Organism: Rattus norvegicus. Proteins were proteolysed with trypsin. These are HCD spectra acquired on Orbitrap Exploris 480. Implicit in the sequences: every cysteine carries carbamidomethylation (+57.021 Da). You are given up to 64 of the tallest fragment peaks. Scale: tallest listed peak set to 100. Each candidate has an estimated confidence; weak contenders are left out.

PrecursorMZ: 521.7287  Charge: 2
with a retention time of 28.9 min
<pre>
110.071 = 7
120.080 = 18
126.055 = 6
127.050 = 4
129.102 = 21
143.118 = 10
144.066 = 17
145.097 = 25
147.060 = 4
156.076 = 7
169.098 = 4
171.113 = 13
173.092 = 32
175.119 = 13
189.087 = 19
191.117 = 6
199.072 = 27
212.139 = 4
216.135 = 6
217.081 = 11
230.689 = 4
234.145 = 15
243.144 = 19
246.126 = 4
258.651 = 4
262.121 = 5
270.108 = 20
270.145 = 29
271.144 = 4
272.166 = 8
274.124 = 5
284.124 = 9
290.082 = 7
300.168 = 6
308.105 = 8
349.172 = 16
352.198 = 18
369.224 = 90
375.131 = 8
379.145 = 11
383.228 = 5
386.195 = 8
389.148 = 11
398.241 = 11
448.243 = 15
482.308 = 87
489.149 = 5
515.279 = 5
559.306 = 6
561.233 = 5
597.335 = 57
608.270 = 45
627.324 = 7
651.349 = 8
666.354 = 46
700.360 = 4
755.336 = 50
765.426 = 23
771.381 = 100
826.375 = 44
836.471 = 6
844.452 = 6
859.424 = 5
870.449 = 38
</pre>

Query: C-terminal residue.
K = lysine.

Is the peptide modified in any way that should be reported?
No, none to report.

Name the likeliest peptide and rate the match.
DTAFCVDSK [0.99]

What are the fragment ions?
y2 = 234.15 | y3 = 349.17 | y4 = 448.24 | y5 = 608.27 | y6 = 755.34 | y7 = 826.38 | b2 = 217.08 | y1-H2O = 129.10 | y2-H2O = 216.14 | b2-H2O = 199.07 | b3-H2O = 270.11 | a2 = 189.09 | internal CVD = 375.13 | internal AFC = 379.15 | imm(F) = 120.08

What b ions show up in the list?
b2.

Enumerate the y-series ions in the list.
y2, y3, y4, y5, y6 and y7.

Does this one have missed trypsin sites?
The peptide contains none.

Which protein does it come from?
Leucine-rich repeat LGI family, member 3 (Lgi3, D3ZN61), residues 48 to 56 (not unique: other genes encoding it, 1).